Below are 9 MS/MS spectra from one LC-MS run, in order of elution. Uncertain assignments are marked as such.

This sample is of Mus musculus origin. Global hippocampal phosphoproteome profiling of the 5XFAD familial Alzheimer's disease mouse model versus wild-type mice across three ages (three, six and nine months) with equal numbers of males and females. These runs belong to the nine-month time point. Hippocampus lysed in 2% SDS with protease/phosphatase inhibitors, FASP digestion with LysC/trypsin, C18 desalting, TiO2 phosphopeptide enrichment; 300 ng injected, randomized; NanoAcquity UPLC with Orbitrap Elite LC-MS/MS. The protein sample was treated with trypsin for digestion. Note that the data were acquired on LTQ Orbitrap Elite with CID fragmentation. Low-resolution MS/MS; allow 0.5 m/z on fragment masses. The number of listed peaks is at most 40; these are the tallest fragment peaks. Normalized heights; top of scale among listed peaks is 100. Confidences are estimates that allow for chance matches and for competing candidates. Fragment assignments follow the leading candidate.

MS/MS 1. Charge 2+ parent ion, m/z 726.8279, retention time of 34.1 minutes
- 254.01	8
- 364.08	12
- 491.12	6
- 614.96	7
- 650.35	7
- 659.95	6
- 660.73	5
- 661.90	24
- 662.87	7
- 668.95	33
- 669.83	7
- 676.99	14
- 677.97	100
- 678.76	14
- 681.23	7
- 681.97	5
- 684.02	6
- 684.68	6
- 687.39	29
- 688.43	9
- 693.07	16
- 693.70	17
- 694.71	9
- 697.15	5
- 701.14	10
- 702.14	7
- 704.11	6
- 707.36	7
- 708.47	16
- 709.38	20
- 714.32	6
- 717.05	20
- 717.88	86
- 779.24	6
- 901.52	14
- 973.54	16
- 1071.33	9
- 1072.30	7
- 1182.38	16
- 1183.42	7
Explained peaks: no ion series assigned
Suggested sequence: no reliable match

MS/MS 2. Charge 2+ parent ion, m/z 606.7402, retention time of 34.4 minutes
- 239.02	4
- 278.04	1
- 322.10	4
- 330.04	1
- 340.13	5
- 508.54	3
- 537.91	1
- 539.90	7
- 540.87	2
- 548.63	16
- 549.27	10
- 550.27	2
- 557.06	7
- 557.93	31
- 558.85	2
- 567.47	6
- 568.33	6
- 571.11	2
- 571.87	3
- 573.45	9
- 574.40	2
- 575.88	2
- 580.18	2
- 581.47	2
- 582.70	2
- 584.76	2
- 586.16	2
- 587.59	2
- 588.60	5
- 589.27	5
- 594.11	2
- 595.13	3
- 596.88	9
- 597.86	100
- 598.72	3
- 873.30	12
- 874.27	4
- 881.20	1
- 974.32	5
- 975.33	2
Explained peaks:
y7 873.30
y8 974.32
b2 239.02
b3 340.13
b3-H2O 322.10
parent-H3PO4 2+ 557.93
parent-H2O 2+ 597.86
y7 isotope 874.27
y8 isotope 975.33
Suggested sequence: THTPS[Phospho]PTS[Phospho]PK - 0.45 or THTPS[Phospho]PT[Phospho]SPK - 0.05

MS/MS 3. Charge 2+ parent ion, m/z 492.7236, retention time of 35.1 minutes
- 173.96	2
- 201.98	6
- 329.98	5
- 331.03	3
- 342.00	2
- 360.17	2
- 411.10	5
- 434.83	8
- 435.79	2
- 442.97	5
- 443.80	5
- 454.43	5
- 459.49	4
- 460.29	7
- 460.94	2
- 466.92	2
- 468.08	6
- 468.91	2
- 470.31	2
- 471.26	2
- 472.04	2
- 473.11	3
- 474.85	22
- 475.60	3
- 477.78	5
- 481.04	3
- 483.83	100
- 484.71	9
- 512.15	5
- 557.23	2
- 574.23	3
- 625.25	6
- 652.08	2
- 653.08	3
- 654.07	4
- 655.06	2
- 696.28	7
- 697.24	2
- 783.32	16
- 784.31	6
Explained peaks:
y3 411.10
y4 512.15
y5 625.25
y6 696.28
y7 783.32
b2 201.98
b4 360.17
b5 473.11
b6 574.23
b6-NH3 557.23
parent-H2O 2+ 483.83
y6 isotope 697.24
y7 isotope 784.31
Suggested sequence: NSSAITS[Phospho]PK - 0.98

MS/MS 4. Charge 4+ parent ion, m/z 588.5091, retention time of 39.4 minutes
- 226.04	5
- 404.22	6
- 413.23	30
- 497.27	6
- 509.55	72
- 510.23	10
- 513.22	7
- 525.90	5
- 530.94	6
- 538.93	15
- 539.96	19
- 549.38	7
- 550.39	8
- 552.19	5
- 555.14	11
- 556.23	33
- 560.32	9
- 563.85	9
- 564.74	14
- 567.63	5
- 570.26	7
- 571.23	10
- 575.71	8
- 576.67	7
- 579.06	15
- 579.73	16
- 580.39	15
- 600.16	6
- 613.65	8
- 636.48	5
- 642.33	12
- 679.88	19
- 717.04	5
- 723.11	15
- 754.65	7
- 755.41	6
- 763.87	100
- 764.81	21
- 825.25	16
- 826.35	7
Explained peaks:
y11 2+ 636.48
y12 2+ 679.88
y14 2+ 763.87
y14 3+ 509.55
y17 3+ 613.65
y21 3+ 723.11
b6 513.22
b7 600.16
b9 825.25
b9 2+ 413.23
b11 2+ 497.27
b13-H2O 2+ 560.32
b9 isotope 826.35
Suggested sequence: LAAGAESPQPASGNS[Phospho]PSEDDRSK - 0.50 or LAAGAESPQPASGNSPSEDDRS[Phospho]K - 0.20 or LAAGAESPQPAS[Phospho]GNSPSEDDRSK - 0.10 or LAAGAESPQPASGNSPS[Phospho]EDDRSK - 0.05

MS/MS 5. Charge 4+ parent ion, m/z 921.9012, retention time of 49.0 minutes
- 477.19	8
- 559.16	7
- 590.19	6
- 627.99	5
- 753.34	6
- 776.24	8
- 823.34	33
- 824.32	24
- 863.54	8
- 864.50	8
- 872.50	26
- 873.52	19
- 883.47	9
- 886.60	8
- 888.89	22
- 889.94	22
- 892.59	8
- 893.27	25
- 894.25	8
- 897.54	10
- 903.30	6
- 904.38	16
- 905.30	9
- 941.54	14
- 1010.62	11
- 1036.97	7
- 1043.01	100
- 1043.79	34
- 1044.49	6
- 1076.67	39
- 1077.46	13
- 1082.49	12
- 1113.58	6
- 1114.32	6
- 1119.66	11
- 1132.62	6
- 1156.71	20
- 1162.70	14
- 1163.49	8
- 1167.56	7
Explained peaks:
y4 477.19
y17 2+ 941.54
y19 2+ 1082.49
y21 2+ 1167.56
y28 3+ 1010.62
y29 3+ 1043.01
y30 3+ 1076.67
y31 3+ 1119.66
y32 3+ 1162.70
b5 559.16
parent-H3PO4 4+ 897.54
Suggested sequence: AQEETPQQPEAAAAVTT[Phospho]PVT[Phospho]PAGHSHPETNSNEK - 0.20 or AQEET[Phospho]PQQPEAAAAVTTPVT[Phospho]PAGHSHPETNSNEK - 0.10 or AQEETPQQPEAAAAVTT[Phospho]PVTPAGHS[Phospho]HPETNSNEK - 0.10 or AQEETPQQPEAAAAVT[Phospho]TPVT[Phospho]PAGHSHPETNSNEK - 0.10

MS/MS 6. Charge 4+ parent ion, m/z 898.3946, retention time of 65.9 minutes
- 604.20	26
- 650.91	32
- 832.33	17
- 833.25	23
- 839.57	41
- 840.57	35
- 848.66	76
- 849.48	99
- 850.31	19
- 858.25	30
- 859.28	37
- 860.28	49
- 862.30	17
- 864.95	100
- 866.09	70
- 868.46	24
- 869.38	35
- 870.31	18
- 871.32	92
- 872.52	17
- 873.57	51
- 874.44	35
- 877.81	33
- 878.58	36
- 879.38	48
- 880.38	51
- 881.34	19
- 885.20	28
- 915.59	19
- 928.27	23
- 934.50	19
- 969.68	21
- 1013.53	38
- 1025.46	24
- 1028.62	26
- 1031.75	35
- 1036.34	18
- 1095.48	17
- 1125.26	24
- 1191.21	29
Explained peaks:
y16 2+ 839.57
y19 2+ 1013.53
y26 3+ 934.50
y28 3+ 1031.75
Suggested sequence: AQSVLYQSDLDESESC[Carbamidomethyl]TAEDGATSRPLSS[Phospho]PPGR - 0.30 or NIFPSLTNVSEVVTDQFLC[Carbamidomethyl]SGM[Oxidation]EEEDDNPC[Carbamidomethyl]K - 0.15 or AQSVLYQSDLDESESC[Carbamidomethyl]TAEDGATSRPLS[Phospho]SPPGR - 0.05

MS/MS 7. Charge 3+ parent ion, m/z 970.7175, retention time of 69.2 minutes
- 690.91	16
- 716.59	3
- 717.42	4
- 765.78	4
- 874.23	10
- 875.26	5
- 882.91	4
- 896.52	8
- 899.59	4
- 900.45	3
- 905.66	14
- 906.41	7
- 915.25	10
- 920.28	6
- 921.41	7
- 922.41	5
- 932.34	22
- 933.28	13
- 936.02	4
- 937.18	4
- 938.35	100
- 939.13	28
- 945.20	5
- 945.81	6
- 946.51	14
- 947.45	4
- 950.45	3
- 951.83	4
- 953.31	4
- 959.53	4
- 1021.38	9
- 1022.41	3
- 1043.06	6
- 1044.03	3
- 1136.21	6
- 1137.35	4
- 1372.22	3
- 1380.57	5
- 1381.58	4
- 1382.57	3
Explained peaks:
y8 874.23
y9 1021.38
y12 1380.57
y12 2+ 690.91
y18 2+ 1043.06
b17 2+ 945.20
y17-H3PO4 2+ 950.45
b14-H3PO4 2+ 716.59
b17-H3PO4 2+ 896.52
parent-H3PO4 3+ 938.35
y8 isotope 875.26
y9 isotope 1022.41
y12 isotope 1381.58
Suggested sequence: MGQAGS[Phospho]TISNS[Phospho]HAQPFDFPDDSQNAK - 0.35 or MGQAGS[Phospho]TIS[Phospho]NSHAQPFDFPDDSQNAK - 0.20 or MGQAGST[Phospho]ISNS[Phospho]HAQPFDFPDDSQNAK - 0.10 or MGQAGS[Phospho]T[Phospho]ISNSHAQPFDFPDDSQNAK - 0.05

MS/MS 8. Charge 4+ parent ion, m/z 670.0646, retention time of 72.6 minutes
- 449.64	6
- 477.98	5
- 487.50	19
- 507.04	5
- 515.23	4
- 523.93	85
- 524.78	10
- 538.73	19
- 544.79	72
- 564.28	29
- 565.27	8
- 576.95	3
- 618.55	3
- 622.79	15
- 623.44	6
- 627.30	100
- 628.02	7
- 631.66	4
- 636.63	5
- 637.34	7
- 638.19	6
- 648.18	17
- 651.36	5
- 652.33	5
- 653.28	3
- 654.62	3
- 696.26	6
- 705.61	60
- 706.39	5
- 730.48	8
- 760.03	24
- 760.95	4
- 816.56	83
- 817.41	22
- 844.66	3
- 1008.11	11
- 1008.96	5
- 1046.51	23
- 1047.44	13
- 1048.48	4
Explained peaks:
y13 2+ 760.03
b8 816.56
y20-H3PO4 2+ 1046.51
Suggested sequence: LAFRSGALDLDSC[Carbamidomethyl]SRDGALLGC[Carbamidomethyl]S[Phospho]R - 0.15 or LAFRSGALDLDSC[Carbamidomethyl]S[Phospho]RDGALLGC[Carbamidomethyl]SR - 0.15 or LAFRSGALDLDS[Phospho]C[Carbamidomethyl]SRDGALLGC[Carbamidomethyl]SR - 0.10

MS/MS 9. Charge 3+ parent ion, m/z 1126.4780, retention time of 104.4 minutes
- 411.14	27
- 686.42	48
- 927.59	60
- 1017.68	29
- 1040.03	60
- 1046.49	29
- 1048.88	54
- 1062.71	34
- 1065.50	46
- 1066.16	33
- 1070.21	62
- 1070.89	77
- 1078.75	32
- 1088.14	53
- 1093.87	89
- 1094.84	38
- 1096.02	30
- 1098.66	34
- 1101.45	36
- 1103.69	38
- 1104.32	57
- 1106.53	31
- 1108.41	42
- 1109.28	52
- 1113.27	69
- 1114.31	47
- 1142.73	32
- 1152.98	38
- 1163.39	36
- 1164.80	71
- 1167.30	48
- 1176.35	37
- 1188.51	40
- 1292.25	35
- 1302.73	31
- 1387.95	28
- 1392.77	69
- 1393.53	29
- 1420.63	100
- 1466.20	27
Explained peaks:
y3 411.14
y8 927.59
y20 2+ 1164.80
y24 2+ 1392.77
y25 2+ 1466.20
b20 2+ 1176.35
y13-H3PO4 1420.63
parent-H3PO4 3+ 1093.87
Suggested sequence: ESETFSDSS[Phospho]PIEIIDEFPTFVSAKDDS[Phospho]PK - 0.50 or ESETFSDS[Phospho]SPIEIIDEFPTFVSAKDDS[Phospho]PK - 0.15 or ESETFS[Phospho]DSSPIEIIDEFPTFVSAKDDS[Phospho]PK - 0.10